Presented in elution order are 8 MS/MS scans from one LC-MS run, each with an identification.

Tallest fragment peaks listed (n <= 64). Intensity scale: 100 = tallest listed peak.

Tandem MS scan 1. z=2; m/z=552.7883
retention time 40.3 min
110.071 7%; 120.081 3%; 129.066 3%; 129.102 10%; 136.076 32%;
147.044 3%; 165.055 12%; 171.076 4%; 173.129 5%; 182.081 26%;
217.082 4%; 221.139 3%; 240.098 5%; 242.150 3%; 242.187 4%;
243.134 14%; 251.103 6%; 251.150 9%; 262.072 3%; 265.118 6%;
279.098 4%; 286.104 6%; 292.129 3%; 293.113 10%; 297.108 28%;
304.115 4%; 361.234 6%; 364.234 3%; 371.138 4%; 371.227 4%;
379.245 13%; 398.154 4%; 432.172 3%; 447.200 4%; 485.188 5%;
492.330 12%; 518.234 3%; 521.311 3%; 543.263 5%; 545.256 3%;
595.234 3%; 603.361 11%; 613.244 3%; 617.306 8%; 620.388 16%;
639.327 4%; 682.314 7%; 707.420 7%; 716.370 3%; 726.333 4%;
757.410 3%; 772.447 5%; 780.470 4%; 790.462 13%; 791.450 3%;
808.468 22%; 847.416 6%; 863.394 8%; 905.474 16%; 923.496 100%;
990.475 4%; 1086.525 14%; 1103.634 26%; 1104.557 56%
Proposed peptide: KLHLQSTDY
Confidence in the match: 0.99
Lower-ranked matches: -
Identified fragments:
110.071 7% = H immonium; 120.081 3% = unknown; 129.066 3% = unknown; 129.102 10% = unknown; 136.076 32% = Y immonium;
147.044 3% = unknown; 165.055 12% = unknown; 171.076 4% = unknown; 173.129 5% = unknown; 182.081 26% = y1;
217.082 4% = int TD; 221.139 3% = unknown; 240.098 5% = unknown; 242.150 3% = int LQ; 242.187 4% = b2;
243.134 14% = unknown; 251.103 6% = unknown; 251.150 9% = int LH; 262.072 3% = unknown; 265.118 6% = unknown;
279.098 4% = y2-H2O; 286.104 6% = int STD-H2O; 292.129 3% = unknown; 293.113 10% = unknown; 297.108 28% = y2;
304.115 4% = int STD; 361.234 6% = b3-H2O; 364.234 3% = int LHL; 371.138 4% = unknown; 371.227 4% = unknown;
379.245 13% = b3; 398.154 4% = y3; 432.172 3% = int QSTD; 447.200 4% = unknown; 485.188 5% = y4;
492.330 12% = b4; 518.234 3% = unknown; 521.311 3% = unknown; 543.263 5% = unknown; 545.256 3% = unknown;
595.234 3% = y5-H2O; 603.361 11% = b5-NH3; 613.244 3% = y5; 617.306 8% = unknown; 620.388 16% = b5;
639.327 4% = unknown; 682.314 7% = unknown; 707.420 7% = b6; 716.370 3% = unknown; 726.333 4% = y6;
757.410 3% = unknown; 772.447 5% = unknown; 780.470 4% = a7; 790.462 13% = b7-H2O; 791.450 3% = unknown;
808.468 22% = b7; 847.416 6% = unknown; 863.394 8% = y7; 905.474 16% = unknown; 923.496 100% = b8;
990.475 4% = unknown; 1086.525 14% = unknown; 1103.634 26% = unknown; 1104.557 56% = unknown
Looks chimeric with: QQMVVAHQY (2+), giving 447.20 is y3, 518.23 is y4, 617.31 is y5, 716.37 is y6, 847.42 is y7

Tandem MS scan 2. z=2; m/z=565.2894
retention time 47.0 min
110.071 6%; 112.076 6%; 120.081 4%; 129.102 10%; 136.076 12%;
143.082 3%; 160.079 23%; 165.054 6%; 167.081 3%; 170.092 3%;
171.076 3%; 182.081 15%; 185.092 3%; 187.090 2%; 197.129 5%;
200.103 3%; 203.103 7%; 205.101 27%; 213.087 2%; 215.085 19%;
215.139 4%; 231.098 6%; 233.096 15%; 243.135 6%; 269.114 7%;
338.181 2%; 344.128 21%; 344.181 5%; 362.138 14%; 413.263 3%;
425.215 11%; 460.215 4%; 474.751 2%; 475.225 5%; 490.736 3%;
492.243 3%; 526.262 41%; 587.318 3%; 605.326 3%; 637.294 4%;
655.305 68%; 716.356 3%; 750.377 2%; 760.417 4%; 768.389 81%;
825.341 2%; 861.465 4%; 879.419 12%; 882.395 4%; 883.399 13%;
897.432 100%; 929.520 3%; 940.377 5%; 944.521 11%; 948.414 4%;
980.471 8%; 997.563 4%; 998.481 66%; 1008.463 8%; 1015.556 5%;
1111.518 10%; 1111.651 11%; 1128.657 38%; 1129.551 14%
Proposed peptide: KKFPQMTSY
Confidence in the match: 0.85
Lower-ranked matches: -
Identified fragments:
110.071 6% = unknown; 112.076 6% = unknown; 120.081 4% = F immonium; 129.102 10% = unknown; 136.076 12% = Y immonium;
143.082 3% = unknown; 160.079 23% = unknown; 165.054 6% = unknown; 167.081 3% = unknown; 170.092 3% = unknown;
171.076 3% = unknown; 182.081 15% = y1; 185.092 3% = unknown; 187.090 2% = unknown; 197.129 5% = unknown;
200.103 3% = unknown; 203.103 7% = unknown; 205.101 27% = unknown; 213.087 2% = unknown; 215.085 19% = unknown;
215.139 4% = unknown; 231.098 6% = unknown; 233.096 15% = unknown; 243.135 6% = unknown; 269.114 7% = y2;
338.181 2% = unknown; 344.128 21% = unknown; 344.181 5% = unknown; 362.138 14% = unknown; 413.263 3% = unknown;
425.215 11% = unknown; 460.215 4% = unknown; 474.751 2% = b8++; 475.225 5% = unknown; 490.736 3% = unknown;
492.243 3% = unknown; 526.262 41% = unknown; 587.318 3% = unknown; 605.326 3% = unknown; 637.294 4% = unknown;
655.305 68% = unknown; 716.356 3% = unknown; 750.377 2% = unknown; 760.417 4% = b6; 768.389 81% = unknown;
825.341 2% = unknown; 861.465 4% = b7; 879.419 12% = unknown; 882.395 4% = unknown; 883.399 13% = unknown;
897.432 100% = unknown; 929.520 3% = unknown; 940.377 5% = unknown; 944.521 11% = unknown; 948.414 4% = unknown;
980.471 8% = unknown; 997.563 4% = unknown; 998.481 66% = unknown; 1008.463 8% = unknown; 1015.556 5% = unknown;
1111.518 10% = unknown; 1111.651 11% = unknown; 1128.657 38% = unknown; 1129.551 14% = unknown

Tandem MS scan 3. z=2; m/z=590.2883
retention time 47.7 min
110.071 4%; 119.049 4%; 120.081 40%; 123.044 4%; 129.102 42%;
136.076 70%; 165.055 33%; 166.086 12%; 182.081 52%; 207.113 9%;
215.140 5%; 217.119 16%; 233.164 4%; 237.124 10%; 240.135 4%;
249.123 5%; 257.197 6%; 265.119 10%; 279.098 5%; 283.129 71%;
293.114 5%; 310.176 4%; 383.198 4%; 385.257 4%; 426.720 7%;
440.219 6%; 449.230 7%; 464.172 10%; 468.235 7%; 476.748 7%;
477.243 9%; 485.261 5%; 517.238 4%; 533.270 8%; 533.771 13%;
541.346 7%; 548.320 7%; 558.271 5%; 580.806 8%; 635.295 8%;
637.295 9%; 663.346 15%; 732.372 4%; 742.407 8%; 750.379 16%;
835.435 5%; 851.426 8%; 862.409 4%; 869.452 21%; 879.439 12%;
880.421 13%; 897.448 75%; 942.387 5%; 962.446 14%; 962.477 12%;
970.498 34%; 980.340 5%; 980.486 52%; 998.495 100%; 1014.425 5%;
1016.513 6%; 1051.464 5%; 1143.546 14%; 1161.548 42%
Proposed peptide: KKQYDSFTY
Confidence in the match: 0.99
Lower-ranked matches: -
Identified fragments:
110.071 4% = unknown; 119.049 4% = unknown; 120.081 40% = F immonium; 123.044 4% = unknown; 129.102 42% = unknown;
136.076 70% = Y immonium; 165.055 33% = unknown; 166.086 12% = unknown; 182.081 52% = y1; 207.113 9% = unknown;
215.140 5% = unknown; 217.119 16% = unknown; 233.164 4% = unknown; 237.124 10% = unknown; 240.135 4% = unknown;
249.123 5% = int FT; 257.197 6% = b2; 265.119 10% = y2-H2O; 279.098 5% = int YD; 283.129 71% = y2;
293.114 5% = unknown; 310.176 4% = unknown; 383.198 4% = unknown; 385.257 4% = b3; 426.720 7% = unknown;
440.219 6% = b7-H2O++; 449.230 7% = b7++; 464.172 10% = unknown; 468.235 7% = unknown; 476.748 7% = unknown;
477.243 9% = unknown; 485.261 5% = unknown; 517.238 4% = unknown; 533.270 8% = unknown; 533.771 13% = unknown;
541.346 7% = unknown; 548.320 7% = b4; 558.271 5% = unknown; 580.806 8% = unknown; 635.295 8% = unknown;
637.295 9% = unknown; 663.346 15% = b5; 732.372 4% = b6-H2O; 742.407 8% = unknown; 750.379 16% = b6;
835.435 5% = unknown; 851.426 8% = unknown; 862.409 4% = unknown; 869.452 21% = a7; 879.439 12% = b7-H2O;
880.421 13% = b7-NH3; 897.448 75% = b7; 942.387 5% = unknown; 962.446 14% = unknown; 962.477 12% = unknown;
970.498 34% = a8; 980.340 5% = unknown; 980.486 52% = b8-H2O; 998.495 100% = b8; 1014.425 5% = unknown;
1016.513 6% = unknown; 1051.464 5% = unknown; 1143.546 14% = unknown; 1161.548 42% = unknown

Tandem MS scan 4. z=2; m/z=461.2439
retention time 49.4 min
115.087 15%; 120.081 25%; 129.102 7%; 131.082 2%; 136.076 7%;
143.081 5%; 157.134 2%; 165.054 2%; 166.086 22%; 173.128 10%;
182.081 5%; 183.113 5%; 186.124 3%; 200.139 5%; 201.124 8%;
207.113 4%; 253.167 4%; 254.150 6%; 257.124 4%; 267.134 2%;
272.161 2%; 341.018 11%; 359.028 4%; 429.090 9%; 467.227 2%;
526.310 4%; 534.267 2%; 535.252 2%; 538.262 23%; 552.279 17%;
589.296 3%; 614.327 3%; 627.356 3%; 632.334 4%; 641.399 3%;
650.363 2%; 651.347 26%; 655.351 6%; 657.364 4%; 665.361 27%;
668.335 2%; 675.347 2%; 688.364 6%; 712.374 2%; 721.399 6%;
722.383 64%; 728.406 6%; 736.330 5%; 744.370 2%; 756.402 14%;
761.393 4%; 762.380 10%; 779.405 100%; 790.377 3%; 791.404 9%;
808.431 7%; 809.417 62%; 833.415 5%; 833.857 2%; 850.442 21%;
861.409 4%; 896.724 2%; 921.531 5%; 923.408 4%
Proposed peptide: AANLRETF
Confidence in the match: 0.99
Lower-ranked matches: -
Identified fragments:
115.087 15% = a2; 120.081 25% = F immonium; 129.102 7% = unknown; 131.082 2% = unknown; 136.076 7% = unknown;
143.081 5% = b2; 157.134 2% = unknown; 165.054 2% = unknown; 166.086 22% = y1; 173.128 10% = unknown;
182.081 5% = unknown; 183.113 5% = unknown; 186.124 3% = unknown; 200.139 5% = unknown; 201.124 8% = unknown;
207.113 4% = unknown; 253.167 4% = unknown; 254.150 6% = unknown; 257.124 4% = b3; 267.134 2% = y2;
272.161 2% = unknown; 341.018 11% = unknown; 359.028 4% = unknown; 429.090 9% = unknown; 467.227 2% = unknown;
526.310 4% = b5; 534.267 2% = y4-H2O; 535.252 2% = y4-NH3; 538.262 23% = unknown; 552.279 17% = y4;
589.296 3% = unknown; 614.327 3% = unknown; 627.356 3% = a6; 632.334 4% = unknown; 641.399 3% = unknown;
650.363 2% = unknown; 651.347 26% = unknown; 655.351 6% = b6; 657.364 4% = unknown; 665.361 27% = y5;
668.335 2% = unknown; 675.347 2% = unknown; 688.364 6% = unknown; 712.374 2% = unknown; 721.399 6% = unknown;
722.383 64% = unknown; 728.406 6% = a7; 736.330 5% = unknown; 744.370 2% = unknown; 756.402 14% = b7;
761.393 4% = y6-H2O; 762.380 10% = y6-NH3; 779.405 100% = y6; 790.377 3% = unknown; 791.404 9% = unknown;
808.431 7% = unknown; 809.417 62% = unknown; 833.415 5% = y7-NH3; 833.857 2% = unknown; 850.442 21% = y7;
861.409 4% = unknown; 896.724 2% = unknown; 921.531 5% = unknown; 923.408 4% = unknown

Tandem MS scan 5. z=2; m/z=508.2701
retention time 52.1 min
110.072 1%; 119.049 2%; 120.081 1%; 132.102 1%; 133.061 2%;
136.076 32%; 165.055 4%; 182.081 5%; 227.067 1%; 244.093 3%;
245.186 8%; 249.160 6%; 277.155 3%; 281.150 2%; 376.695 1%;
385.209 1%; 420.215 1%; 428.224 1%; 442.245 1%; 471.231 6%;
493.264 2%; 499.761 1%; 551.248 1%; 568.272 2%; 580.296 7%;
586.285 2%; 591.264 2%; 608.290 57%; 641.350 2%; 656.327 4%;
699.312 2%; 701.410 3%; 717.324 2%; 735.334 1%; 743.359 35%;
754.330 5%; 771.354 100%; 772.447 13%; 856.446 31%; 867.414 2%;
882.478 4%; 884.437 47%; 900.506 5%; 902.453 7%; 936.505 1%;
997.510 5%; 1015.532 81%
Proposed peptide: DQARHYLL
Confidence in the match: 0.99
Lower-ranked matches: -
Identified fragments:
110.072 1% = H immonium; 119.049 2% = unknown; 120.081 1% = unknown; 132.102 1% = y1; 133.061 2% = unknown;
136.076 32% = Y immonium; 165.055 4% = unknown; 182.081 5% = unknown; 227.067 1% = b2-NH3; 244.093 3% = b2;
245.186 8% = y2; 249.160 6% = int YL-CO; 277.155 3% = int YL; 281.150 2% = unknown; 376.695 1% = unknown;
385.209 1% = unknown; 420.215 1% = unknown; 428.224 1% = unknown; 442.245 1% = y7-NH3++; 471.231 6% = b4;
493.264 2% = int QARH; 499.761 1% = prec-NH3++; 551.248 1% = unknown; 568.272 2% = unknown; 580.296 7% = a5;
586.285 2% = unknown; 591.264 2% = b5-NH3; 608.290 57% = b5; 641.350 2% = unknown; 656.327 4% = unknown;
699.312 2% = unknown; 701.410 3% = y5; 717.324 2% = unknown; 735.334 1% = unknown; 743.359 35% = a6;
754.330 5% = b6-NH3; 771.354 100% = b6; 772.447 13% = y6; 856.446 31% = a7; 867.414 2% = b7-NH3;
882.478 4% = unknown; 884.437 47% = b7; 900.506 5% = y7; 902.453 7% = unknown; 936.505 1% = unknown;
997.510 5% = unknown; 1015.532 81% = prec

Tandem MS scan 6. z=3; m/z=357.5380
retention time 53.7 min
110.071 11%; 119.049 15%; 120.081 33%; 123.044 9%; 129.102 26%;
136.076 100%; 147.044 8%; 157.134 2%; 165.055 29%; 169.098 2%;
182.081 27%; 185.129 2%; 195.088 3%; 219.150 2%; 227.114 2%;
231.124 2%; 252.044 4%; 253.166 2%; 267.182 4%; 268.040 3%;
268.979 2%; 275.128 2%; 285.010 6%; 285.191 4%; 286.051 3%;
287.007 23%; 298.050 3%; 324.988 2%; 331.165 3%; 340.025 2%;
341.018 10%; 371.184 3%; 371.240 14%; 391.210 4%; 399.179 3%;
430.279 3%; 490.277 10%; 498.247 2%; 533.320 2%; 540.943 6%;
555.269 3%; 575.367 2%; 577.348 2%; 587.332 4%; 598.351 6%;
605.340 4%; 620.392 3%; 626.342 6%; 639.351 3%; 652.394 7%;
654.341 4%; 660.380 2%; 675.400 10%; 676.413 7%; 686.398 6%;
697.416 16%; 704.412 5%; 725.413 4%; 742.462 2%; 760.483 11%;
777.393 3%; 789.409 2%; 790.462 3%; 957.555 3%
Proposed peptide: GKVFSRITY
Confidence in the match: 0.95
Lower-ranked matches: -
Identified fragments:
110.071 11% = unknown; 119.049 15% = unknown; 120.081 33% = F immonium; 123.044 9% = unknown; 129.102 26% = unknown;
136.076 100% = Y immonium; 147.044 8% = unknown; 157.134 2% = unknown; 165.055 29% = unknown; 169.098 2% = b2-NH3;
182.081 27% = y1; 185.129 2% = unknown; 195.088 3% = unknown; 219.150 2% = unknown; 227.114 2% = unknown;
231.124 2% = unknown; 252.044 4% = unknown; 253.166 2% = unknown; 267.182 4% = b3-H2O; 268.040 3% = unknown;
268.979 2% = unknown; 275.128 2% = unknown; 285.010 6% = unknown; 285.191 4% = b3; 286.051 3% = unknown;
287.007 23% = unknown; 298.050 3% = unknown; 324.988 2% = unknown; 331.165 3% = unknown; 340.025 2% = unknown;
341.018 10% = unknown; 371.184 3% = unknown; 371.240 14% = int RIT; 391.210 4% = int FSR; 399.179 3% = unknown;
430.279 3% = unknown; 490.277 10% = int VFSR; 498.247 2% = unknown; 533.320 2% = unknown; 540.943 6% = unknown;
555.269 3% = unknown; 575.367 2% = unknown; 577.348 2% = unknown; 587.332 4% = unknown; 598.351 6% = unknown;
605.340 4% = unknown; 620.392 3% = unknown; 626.342 6% = unknown; 639.351 3% = y5; 652.394 7% = unknown;
654.341 4% = unknown; 660.380 2% = unknown; 675.400 10% = b6; 676.413 7% = unknown; 686.398 6% = unknown;
697.416 16% = unknown; 704.412 5% = unknown; 725.413 4% = unknown; 742.462 2% = unknown; 760.483 11% = unknown;
777.393 3% = unknown; 789.409 2% = unknown; 790.462 3% = unknown; 957.555 3% = unknown

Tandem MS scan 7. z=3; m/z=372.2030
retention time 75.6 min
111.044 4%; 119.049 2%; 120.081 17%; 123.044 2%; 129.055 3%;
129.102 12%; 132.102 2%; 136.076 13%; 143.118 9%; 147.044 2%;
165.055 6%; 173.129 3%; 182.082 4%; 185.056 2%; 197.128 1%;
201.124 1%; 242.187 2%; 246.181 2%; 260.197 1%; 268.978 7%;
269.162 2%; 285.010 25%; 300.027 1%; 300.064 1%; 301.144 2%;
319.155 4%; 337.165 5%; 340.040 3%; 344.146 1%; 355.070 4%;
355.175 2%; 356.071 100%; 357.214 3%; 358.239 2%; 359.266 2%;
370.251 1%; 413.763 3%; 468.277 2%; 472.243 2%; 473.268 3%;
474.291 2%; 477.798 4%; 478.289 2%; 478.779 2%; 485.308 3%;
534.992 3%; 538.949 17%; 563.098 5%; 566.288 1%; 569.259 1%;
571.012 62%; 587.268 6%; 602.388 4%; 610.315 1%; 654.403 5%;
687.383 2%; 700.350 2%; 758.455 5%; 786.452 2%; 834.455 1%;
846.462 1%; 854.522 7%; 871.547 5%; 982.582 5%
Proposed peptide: KKAPDFVFY
Confidence in the match: 0.90
Lower-ranked matches: -
Identified fragments:
111.044 4% = unknown; 119.049 2% = unknown; 120.081 17% = F immonium; 123.044 2% = unknown; 129.055 3% = unknown;
129.102 12% = b2++; 132.102 2% = unknown; 136.076 13% = Y immonium; 143.118 9% = unknown; 147.044 2% = unknown;
165.055 6% = unknown; 173.129 3% = unknown; 182.082 4% = y1; 185.056 2% = unknown; 197.128 1% = unknown;
201.124 1% = unknown; 242.187 2% = unknown; 246.181 2% = unknown; 260.197 1% = unknown; 268.978 7% = unknown;
269.162 2% = unknown; 285.010 25% = unknown; 300.027 1% = unknown; 300.064 1% = unknown; 301.144 2% = unknown;
319.155 4% = unknown; 337.165 5% = unknown; 340.040 3% = unknown; 344.146 1% = unknown; 355.070 4% = unknown;
355.175 2% = unknown; 356.071 100% = unknown; 357.214 3% = unknown; 358.239 2% = unknown; 359.266 2% = unknown;
370.251 1% = unknown; 413.763 3% = unknown; 468.277 2% = unknown; 472.243 2% = unknown; 473.268 3% = unknown;
474.291 2% = unknown; 477.798 4% = unknown; 478.289 2% = unknown; 478.779 2% = unknown; 485.308 3% = unknown;
534.992 3% = unknown; 538.949 17% = unknown; 563.098 5% = unknown; 566.288 1% = unknown; 569.259 1% = unknown;
571.012 62% = unknown; 587.268 6% = unknown; 602.388 4% = unknown; 610.315 1% = unknown; 654.403 5% = unknown;
687.383 2% = b6; 700.350 2% = unknown; 758.455 5% = a7; 786.452 2% = b7; 834.455 1% = unknown;
846.462 1% = unknown; 854.522 7% = unknown; 871.547 5% = unknown; 982.582 5% = unknown

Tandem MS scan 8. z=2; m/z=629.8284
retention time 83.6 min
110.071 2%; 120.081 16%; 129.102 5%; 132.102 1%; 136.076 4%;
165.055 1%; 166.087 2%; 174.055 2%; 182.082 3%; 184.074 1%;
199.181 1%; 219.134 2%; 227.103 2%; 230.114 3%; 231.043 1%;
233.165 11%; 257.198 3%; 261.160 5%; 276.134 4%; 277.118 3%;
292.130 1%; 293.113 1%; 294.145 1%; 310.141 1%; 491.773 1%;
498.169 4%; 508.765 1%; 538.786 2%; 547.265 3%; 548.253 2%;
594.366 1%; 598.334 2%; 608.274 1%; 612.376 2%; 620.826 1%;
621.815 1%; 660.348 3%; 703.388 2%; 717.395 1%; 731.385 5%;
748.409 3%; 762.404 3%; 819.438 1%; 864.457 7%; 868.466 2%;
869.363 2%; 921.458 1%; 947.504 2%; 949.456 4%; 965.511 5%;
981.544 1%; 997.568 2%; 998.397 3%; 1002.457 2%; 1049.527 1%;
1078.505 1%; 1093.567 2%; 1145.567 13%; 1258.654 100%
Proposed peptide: KKPESFFTQF
Confidence in the match: 0.99
Lower-ranked matches: -
Identified fragments:
110.071 2% = unknown; 120.081 16% = F immonium; 129.102 5% = unknown; 132.102 1% = unknown; 136.076 4% = unknown;
165.055 1% = unknown; 166.087 2% = y1; 174.055 2% = unknown; 182.082 3% = unknown; 184.074 1% = unknown;
199.181 1% = unknown; 219.134 2% = unknown; 227.103 2% = unknown; 230.114 3% = unknown; 231.043 1% = unknown;
233.165 11% = unknown; 257.198 3% = b2; 261.160 5% = unknown; 276.134 4% = y2-H2O; 277.118 3% = y2-NH3;
292.130 1% = unknown; 293.113 1% = unknown; 294.145 1% = y2; 310.141 1% = unknown; 491.773 1% = unknown;
498.169 4% = unknown; 508.765 1% = unknown; 538.786 2% = unknown; 547.265 3% = unknown; 548.253 2% = unknown;
594.366 1% = unknown; 598.334 2% = unknown; 608.274 1% = unknown; 612.376 2% = unknown; 620.826 1% = prec-H2O++;
621.815 1% = unknown; 660.348 3% = unknown; 703.388 2% = unknown; 717.395 1% = b6; 731.385 5% = unknown;
748.409 3% = unknown; 762.404 3% = unknown; 819.438 1% = unknown; 864.457 7% = b7; 868.466 2% = unknown;
869.363 2% = unknown; 921.458 1% = unknown; 947.504 2% = b8-H2O; 949.456 4% = unknown; 965.511 5% = b8;
981.544 1% = unknown; 997.568 2% = unknown; 998.397 3% = unknown; 1002.457 2% = y8; 1049.527 1% = unknown;
1078.505 1% = unknown; 1093.567 2% = b9; 1145.567 13% = unknown; 1258.654 100% = prec

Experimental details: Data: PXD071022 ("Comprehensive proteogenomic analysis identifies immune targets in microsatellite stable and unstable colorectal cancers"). Sample origin: Homo sapiens. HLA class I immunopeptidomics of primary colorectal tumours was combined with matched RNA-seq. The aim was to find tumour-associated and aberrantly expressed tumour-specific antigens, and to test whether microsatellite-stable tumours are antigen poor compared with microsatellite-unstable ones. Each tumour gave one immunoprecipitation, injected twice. Conditions of this sample: material: primary tumor tissue (colon); clinical group: colorectal adenocarcinoma; extract: HLA class I peptides (W6/32 immunoprecipitation). Data were acquired on peptides that had not been treated with a protease. Mass spectrometer used: Orbitrap Ascend.